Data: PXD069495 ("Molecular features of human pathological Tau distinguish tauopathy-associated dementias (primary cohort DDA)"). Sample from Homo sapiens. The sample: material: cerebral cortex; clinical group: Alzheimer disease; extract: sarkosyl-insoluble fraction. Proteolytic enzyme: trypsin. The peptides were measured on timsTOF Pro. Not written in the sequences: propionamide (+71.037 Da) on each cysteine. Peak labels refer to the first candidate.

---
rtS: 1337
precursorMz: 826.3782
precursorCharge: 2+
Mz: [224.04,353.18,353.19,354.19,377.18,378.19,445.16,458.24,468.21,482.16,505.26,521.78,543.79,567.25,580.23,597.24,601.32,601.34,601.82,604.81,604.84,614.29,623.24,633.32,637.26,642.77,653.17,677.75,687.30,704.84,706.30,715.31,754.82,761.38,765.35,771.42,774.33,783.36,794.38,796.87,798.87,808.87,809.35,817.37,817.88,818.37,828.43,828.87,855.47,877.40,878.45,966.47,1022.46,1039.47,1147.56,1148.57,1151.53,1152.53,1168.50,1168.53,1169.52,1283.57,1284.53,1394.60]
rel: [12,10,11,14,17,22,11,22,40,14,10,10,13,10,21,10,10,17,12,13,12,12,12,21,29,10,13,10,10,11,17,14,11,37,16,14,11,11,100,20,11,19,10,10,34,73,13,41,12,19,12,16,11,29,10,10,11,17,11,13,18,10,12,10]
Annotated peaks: y4-64 at 458.24, y5 at 637.26, y6 at 765.35, b7 at 774.33, p-64^2 at 794.38, p-18^2 at 817.37, p-17^2 at 817.88, y7 at 878.45, y10 at 1151.53
Putative peptide: LEEEGQ[Deamidated]SLKDEM[Oxidation]AR
Posterior probability: 0.30
Lower-ranked matches: -
Neutral mass: 1650.742 Da